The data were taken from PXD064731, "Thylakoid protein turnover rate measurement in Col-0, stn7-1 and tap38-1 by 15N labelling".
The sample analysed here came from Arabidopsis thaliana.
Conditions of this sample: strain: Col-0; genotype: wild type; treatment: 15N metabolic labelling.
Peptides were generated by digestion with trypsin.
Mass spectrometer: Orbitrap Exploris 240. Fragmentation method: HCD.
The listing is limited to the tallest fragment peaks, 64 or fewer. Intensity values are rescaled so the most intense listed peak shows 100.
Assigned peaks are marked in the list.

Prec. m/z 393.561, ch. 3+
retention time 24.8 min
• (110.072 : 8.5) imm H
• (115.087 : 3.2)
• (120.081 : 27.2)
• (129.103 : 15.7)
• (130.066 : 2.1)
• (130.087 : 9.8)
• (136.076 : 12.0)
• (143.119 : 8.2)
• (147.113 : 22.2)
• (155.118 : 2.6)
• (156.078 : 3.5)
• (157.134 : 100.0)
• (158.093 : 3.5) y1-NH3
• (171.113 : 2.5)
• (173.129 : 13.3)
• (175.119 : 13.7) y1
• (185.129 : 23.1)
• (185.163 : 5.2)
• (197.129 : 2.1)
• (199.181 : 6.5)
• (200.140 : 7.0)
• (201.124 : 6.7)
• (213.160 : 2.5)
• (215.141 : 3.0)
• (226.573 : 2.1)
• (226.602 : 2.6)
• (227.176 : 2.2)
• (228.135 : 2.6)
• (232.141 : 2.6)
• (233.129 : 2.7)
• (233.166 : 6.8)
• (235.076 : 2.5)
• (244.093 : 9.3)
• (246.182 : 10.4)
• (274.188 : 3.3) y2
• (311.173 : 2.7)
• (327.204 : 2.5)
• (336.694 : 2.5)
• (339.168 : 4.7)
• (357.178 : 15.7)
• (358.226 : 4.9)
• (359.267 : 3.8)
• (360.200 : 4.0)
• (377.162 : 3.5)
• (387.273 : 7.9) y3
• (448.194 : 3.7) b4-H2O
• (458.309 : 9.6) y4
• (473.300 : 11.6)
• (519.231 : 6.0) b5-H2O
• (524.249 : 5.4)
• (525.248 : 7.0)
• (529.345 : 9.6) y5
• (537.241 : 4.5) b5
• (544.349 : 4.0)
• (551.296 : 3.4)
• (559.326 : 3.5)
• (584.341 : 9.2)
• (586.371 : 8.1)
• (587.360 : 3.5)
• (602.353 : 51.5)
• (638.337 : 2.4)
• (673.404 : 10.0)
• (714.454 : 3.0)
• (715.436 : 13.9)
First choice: EQHAAIAALVR [very likely]
Theoretical neutral mass: 1177.6568 Da
Explained intensity: 12%
Bond coverage: 6 of 10
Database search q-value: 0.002
Order not shown by the fragments: E1-A5